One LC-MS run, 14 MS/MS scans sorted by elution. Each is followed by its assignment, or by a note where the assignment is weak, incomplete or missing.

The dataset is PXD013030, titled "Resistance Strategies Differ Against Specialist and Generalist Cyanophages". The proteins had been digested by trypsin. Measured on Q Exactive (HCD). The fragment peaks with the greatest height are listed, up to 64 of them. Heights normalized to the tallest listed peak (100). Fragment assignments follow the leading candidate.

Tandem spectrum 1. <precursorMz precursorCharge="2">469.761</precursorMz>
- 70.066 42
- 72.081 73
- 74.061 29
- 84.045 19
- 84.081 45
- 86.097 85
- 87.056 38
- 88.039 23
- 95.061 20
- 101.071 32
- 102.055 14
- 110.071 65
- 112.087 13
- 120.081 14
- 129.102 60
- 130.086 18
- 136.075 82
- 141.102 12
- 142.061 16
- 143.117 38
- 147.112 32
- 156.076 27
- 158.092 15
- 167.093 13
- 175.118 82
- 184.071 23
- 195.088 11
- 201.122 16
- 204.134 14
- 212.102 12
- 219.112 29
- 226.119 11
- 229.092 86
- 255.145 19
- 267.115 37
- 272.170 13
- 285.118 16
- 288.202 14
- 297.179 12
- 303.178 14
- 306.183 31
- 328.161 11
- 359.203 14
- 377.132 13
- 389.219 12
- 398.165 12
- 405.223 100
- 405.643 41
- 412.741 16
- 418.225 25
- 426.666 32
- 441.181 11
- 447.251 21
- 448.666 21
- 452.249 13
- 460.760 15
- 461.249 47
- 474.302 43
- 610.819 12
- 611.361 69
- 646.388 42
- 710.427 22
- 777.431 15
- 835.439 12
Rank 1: unassigned

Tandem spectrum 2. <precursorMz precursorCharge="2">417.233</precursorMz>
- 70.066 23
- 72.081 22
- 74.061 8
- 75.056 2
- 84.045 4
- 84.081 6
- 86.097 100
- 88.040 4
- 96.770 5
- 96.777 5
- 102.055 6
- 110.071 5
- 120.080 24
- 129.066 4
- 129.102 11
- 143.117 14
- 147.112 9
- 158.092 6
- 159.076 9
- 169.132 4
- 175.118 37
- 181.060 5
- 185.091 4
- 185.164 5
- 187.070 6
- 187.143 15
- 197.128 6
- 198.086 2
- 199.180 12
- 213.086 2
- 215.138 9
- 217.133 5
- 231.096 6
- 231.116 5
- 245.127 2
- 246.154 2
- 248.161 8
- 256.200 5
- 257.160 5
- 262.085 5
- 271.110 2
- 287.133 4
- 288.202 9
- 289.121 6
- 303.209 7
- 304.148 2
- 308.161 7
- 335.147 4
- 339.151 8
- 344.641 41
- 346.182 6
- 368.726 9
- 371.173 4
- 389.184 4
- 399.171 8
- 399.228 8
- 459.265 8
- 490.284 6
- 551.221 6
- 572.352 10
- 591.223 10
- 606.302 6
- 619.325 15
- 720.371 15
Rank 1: unknown

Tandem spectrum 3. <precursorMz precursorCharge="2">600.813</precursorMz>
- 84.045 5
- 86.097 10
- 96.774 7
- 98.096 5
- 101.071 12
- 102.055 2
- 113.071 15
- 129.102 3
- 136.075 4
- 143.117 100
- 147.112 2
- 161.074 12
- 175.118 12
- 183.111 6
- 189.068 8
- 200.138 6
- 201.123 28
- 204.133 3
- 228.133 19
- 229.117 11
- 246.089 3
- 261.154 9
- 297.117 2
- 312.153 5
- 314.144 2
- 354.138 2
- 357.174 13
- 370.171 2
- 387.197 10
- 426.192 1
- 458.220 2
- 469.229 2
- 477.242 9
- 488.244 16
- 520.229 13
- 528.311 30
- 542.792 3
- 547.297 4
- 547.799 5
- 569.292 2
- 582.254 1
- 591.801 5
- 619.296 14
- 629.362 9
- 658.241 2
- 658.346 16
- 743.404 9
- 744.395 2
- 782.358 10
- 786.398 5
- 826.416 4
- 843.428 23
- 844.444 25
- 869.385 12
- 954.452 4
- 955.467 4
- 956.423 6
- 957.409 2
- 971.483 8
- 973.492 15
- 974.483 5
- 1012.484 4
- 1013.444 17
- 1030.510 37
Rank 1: unassigned

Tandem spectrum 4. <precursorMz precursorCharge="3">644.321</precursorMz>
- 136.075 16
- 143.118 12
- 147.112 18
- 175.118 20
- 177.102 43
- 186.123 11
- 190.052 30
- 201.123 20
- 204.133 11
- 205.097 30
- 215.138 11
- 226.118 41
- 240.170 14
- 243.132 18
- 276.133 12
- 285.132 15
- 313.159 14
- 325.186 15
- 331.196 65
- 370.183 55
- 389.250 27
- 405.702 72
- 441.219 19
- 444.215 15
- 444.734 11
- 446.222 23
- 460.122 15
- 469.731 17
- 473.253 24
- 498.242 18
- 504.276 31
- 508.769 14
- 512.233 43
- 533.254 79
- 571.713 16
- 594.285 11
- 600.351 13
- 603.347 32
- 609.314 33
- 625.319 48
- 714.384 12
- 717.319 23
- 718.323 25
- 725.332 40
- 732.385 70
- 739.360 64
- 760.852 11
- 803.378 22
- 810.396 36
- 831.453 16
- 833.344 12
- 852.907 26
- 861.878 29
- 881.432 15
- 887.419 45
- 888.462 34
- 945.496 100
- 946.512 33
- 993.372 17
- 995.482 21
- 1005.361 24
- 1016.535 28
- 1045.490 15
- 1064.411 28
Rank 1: no peptide assigned

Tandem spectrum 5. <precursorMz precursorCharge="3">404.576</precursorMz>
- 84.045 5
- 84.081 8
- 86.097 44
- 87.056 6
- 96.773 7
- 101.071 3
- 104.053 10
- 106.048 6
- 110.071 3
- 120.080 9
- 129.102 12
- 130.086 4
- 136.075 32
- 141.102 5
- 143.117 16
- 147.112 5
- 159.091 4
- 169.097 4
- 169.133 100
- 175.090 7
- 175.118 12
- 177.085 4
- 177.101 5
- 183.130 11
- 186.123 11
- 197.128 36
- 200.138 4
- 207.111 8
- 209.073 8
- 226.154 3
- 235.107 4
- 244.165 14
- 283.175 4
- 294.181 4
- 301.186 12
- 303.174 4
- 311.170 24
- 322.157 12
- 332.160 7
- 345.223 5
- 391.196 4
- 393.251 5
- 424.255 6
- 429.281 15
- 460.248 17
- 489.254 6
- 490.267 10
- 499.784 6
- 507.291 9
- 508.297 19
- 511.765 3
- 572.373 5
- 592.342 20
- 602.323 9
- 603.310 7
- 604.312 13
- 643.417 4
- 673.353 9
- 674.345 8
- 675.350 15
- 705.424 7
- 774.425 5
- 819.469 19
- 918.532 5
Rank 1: not identified

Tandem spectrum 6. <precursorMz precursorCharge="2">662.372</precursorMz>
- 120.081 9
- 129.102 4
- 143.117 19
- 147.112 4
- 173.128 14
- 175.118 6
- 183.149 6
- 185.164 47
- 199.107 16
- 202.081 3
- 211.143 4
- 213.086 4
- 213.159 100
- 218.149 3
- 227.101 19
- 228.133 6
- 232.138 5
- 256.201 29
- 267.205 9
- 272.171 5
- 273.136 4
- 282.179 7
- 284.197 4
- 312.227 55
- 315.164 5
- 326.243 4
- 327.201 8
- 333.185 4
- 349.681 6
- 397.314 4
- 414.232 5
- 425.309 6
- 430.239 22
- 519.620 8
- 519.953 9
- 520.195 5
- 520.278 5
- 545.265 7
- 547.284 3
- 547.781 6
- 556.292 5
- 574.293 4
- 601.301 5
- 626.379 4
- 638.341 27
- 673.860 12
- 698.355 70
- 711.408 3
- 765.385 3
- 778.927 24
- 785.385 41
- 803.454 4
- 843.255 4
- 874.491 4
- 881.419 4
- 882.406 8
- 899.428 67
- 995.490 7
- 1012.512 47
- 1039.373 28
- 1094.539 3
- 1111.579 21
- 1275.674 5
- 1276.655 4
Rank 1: no peptide assigned

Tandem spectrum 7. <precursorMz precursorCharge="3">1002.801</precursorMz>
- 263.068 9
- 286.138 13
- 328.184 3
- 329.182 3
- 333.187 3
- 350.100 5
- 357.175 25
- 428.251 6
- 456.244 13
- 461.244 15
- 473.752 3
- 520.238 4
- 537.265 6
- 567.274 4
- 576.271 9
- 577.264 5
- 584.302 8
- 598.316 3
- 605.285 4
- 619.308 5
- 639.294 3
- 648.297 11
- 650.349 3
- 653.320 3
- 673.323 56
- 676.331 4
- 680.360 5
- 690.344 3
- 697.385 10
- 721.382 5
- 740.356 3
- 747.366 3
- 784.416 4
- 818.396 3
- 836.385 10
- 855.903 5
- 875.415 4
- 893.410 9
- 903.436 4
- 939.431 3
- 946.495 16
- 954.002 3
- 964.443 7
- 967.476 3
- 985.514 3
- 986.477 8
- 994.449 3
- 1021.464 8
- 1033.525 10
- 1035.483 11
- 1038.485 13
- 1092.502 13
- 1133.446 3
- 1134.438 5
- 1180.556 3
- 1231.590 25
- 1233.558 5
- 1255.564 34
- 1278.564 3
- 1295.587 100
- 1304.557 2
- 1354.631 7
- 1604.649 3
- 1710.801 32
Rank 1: no reliable match

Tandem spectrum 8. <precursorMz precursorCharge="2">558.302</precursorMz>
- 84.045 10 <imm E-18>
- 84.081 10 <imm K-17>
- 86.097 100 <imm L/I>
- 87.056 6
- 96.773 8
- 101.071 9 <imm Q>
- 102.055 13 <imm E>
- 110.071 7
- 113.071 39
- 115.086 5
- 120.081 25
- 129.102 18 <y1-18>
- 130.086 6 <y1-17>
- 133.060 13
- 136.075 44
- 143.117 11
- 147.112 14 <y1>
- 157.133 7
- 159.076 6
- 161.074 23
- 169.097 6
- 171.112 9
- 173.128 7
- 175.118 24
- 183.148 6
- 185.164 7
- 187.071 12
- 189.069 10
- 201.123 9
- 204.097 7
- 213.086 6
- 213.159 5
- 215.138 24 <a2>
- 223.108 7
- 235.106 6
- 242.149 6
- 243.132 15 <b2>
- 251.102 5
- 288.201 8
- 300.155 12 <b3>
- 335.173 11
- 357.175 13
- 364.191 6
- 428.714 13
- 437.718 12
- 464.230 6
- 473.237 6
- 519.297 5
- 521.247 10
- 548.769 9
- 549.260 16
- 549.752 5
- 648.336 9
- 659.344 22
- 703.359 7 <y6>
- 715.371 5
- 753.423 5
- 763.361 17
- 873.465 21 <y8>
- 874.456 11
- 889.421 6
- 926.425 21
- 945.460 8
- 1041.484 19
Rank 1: LEGLEDALQK (tentative, 55%)

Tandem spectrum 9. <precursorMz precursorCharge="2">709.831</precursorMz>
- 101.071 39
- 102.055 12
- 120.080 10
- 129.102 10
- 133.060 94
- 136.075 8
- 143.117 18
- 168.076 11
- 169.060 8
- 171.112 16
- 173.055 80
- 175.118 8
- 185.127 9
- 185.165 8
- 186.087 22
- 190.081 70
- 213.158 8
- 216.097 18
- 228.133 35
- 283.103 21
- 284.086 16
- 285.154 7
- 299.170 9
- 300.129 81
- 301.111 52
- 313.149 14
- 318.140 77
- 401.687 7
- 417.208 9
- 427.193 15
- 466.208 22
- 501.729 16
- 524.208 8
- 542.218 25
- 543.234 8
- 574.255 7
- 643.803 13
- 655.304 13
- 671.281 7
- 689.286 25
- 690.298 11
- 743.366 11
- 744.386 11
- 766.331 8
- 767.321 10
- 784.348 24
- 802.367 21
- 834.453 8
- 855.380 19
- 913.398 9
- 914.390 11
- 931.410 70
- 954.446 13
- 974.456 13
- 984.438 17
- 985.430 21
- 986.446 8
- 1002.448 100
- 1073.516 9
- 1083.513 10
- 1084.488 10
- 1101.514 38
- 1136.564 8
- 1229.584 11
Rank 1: unassigned

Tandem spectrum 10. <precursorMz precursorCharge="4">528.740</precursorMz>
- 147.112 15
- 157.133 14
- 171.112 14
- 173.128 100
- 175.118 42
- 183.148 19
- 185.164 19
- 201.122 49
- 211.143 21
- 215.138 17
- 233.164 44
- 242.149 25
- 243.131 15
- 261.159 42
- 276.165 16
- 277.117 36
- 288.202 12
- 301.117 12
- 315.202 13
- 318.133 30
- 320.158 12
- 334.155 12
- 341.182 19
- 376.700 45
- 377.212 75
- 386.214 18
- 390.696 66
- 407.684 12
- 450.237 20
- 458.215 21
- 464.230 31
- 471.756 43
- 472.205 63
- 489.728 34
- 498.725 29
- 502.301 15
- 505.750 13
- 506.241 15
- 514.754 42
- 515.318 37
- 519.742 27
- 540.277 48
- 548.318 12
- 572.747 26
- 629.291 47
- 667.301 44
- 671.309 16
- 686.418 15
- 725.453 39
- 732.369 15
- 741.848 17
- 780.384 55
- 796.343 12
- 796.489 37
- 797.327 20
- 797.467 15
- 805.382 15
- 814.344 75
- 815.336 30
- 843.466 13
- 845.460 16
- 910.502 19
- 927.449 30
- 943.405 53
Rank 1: not identified

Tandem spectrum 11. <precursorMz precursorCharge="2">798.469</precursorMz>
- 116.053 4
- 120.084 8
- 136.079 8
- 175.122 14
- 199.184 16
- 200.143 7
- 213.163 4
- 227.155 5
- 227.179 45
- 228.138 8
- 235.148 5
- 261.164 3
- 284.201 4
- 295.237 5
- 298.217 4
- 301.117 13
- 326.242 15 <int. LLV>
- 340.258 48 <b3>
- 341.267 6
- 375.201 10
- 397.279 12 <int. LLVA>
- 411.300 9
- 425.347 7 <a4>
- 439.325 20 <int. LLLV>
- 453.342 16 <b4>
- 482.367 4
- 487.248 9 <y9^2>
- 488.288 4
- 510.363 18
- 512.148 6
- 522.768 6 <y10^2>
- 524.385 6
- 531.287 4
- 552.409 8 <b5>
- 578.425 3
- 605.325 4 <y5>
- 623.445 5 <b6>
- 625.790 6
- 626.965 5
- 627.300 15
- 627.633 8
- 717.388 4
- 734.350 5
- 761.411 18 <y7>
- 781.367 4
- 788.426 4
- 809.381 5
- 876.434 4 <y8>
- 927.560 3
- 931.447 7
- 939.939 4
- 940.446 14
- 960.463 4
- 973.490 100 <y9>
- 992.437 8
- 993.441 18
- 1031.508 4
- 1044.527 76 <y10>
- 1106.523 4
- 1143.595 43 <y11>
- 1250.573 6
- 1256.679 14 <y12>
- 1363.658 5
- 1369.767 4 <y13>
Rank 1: LLLLVAPDGVSTLER (confident, 99%)
Modifications: none
Calculated monoisotopic mass: 1594.9294 Da
Bonds covered: 8 of 14

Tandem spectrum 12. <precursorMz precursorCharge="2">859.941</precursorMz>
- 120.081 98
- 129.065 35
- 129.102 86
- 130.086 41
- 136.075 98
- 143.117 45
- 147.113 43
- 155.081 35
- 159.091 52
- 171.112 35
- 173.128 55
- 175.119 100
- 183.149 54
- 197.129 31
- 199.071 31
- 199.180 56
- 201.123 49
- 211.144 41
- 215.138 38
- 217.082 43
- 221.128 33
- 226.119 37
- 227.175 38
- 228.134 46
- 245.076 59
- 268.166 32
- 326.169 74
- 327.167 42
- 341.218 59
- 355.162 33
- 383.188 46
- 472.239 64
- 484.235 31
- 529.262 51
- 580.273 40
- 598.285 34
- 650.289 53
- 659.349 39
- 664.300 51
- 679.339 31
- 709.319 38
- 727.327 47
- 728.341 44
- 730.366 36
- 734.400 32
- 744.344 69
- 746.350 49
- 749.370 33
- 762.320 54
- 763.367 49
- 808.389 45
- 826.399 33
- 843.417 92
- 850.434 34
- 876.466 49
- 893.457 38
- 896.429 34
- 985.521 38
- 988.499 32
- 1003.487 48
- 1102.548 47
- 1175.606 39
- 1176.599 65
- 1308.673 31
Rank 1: no peptide assigned

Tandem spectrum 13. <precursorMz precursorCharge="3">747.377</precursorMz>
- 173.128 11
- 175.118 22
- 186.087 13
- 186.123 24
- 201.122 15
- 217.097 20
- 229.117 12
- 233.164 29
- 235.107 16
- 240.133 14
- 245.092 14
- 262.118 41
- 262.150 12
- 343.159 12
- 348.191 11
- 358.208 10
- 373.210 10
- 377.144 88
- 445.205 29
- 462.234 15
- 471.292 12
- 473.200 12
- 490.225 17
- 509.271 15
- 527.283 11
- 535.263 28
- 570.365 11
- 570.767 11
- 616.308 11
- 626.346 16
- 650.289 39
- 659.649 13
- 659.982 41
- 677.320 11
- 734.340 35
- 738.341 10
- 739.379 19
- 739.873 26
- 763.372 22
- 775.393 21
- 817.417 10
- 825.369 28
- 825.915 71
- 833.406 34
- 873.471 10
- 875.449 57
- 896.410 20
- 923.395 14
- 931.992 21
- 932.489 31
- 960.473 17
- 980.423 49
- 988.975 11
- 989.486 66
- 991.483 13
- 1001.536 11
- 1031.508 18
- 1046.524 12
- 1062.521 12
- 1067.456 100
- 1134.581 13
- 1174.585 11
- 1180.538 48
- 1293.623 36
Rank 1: no reliable match

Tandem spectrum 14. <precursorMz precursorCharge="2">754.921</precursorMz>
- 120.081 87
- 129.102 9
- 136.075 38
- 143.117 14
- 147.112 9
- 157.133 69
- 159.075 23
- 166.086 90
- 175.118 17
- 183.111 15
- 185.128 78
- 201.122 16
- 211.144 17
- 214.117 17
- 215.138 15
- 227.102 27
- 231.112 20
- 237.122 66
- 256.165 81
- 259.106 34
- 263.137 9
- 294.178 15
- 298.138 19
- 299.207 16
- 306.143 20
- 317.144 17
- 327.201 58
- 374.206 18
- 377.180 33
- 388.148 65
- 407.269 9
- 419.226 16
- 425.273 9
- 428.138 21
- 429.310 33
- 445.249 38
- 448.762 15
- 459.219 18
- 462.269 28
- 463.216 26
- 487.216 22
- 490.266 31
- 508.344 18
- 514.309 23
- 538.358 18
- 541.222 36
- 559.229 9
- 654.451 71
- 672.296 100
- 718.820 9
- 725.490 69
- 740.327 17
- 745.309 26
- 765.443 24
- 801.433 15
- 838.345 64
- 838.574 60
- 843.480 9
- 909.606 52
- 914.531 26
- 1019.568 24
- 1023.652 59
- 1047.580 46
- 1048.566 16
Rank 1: no peptide assigned